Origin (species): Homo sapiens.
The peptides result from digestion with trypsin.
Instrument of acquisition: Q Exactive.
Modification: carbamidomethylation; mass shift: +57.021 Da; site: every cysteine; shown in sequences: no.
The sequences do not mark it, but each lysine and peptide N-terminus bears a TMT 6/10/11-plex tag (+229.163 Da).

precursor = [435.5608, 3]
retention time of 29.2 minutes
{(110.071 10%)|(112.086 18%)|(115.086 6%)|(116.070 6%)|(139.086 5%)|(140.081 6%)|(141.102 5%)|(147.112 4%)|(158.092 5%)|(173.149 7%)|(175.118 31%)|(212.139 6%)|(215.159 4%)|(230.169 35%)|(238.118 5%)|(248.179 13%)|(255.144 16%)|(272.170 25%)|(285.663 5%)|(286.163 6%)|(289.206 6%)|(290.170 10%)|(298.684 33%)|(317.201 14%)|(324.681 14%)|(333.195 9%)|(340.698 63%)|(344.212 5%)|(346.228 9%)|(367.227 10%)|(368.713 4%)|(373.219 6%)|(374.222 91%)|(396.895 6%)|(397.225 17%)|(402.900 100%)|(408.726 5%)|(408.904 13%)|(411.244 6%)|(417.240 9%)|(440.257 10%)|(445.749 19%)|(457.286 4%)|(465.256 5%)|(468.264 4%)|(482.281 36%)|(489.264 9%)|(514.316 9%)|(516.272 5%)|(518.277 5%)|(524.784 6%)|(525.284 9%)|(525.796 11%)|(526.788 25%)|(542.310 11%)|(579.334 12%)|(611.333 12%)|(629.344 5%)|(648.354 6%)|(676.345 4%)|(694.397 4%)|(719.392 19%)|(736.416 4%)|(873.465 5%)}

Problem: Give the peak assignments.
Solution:
y1 +R: 175.118
y2 +P: 272.170
y5++ +PAR: 298.684
b1 +S: 317.201
b2 +G: 374.222
b4 +PA: 542.310
y1-NH3: 158.092
y2-NH3: 255.144
y3-NH3: 411.244
y4-NH3: 482.281
y5-NH3: 579.334
y5-NH3++: 290.170
y6-H3PO4++: 333.195
y7-H3PO4: 736.416
y7-H3PO4++: 368.713
y8-H3PO4++: 417.240
y9-H3PO4++: 445.749
b5-H3PO4: 611.333
b8-H3PO4++: 468.264
a1: 289.206
a2: 346.228
a4: 514.316
prec-H3PO4+++: 402.900
R-NH3 immonium: 112.086
whole tag: 230.169

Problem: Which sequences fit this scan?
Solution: SGPAS[+79.9663]PARPR
How sure: very high, 99%

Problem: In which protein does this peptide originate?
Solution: ATPase family AAA domain-containing protein 2 (ATAD2, Q6PL18), residues 323 to 332.

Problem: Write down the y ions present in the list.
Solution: y1, y2 and y5.

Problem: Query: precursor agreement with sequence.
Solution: m/z (calc) = 435.5606; error = +0.4 ppm.

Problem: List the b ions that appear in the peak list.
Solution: b1, b2 and b4.